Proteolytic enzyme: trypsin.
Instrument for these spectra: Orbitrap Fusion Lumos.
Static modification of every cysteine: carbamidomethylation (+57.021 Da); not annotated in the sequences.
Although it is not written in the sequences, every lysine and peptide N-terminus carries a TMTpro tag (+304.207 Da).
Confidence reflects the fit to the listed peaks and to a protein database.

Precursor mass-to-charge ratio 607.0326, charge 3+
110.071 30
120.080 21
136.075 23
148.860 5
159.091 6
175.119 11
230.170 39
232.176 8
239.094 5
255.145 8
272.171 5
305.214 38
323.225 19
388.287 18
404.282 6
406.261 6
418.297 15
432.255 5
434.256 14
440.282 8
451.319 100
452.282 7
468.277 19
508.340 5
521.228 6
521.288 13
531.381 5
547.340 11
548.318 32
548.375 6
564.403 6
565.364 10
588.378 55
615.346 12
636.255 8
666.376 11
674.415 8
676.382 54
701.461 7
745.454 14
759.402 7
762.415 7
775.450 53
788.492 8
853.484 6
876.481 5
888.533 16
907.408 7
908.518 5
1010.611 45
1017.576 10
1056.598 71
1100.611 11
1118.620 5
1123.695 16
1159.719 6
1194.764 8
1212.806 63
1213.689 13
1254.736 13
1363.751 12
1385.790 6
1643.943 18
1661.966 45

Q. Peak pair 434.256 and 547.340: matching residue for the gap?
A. Observed 113.084, residue mass 113.084, matched to leucine or isoleucine (L/I).

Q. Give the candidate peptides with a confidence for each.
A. {"EIEVIETLHK": "confident, 99%"}

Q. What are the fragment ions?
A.
- 451.319: y1 +K
- 588.378: y2 +H
- 701.461: y3 +L
- 434.256: b1 +E
- 547.340: b2 +I
- 676.382: b3 +E
- 775.450: b4 +V
- 888.533: b5 +I
- 1017.576: b6 +E
- 1118.620: b7 +T
- 1254.736: y8-H2O
- 1100.611: b7-H2O
- 1213.689: b8-H2O
- 406.261: a1
- 110.071: Imm-H
- 305.214: tag ion

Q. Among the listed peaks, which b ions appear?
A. b1, b2, b3, b4, b5, b6 and b7.